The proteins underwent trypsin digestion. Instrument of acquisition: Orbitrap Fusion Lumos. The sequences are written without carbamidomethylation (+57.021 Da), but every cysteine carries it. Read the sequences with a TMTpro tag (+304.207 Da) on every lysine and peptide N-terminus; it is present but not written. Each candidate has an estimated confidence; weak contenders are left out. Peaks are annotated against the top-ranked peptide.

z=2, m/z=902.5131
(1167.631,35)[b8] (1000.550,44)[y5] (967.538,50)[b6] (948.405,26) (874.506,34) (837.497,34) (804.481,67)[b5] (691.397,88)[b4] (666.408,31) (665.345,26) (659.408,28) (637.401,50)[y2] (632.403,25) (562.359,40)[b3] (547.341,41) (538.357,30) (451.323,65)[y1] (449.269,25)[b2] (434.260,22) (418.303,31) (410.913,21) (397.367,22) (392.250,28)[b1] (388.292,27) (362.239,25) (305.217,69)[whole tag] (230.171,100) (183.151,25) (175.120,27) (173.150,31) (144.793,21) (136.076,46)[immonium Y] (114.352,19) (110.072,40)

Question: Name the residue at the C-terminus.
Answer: K, lysine.

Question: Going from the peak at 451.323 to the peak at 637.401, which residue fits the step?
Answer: gap=186.078; residue=tryptophan (W); residue mass=186.079

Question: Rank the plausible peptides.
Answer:
- SGLELYAEWK (confident)

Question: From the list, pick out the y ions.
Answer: y1, y2 and y5.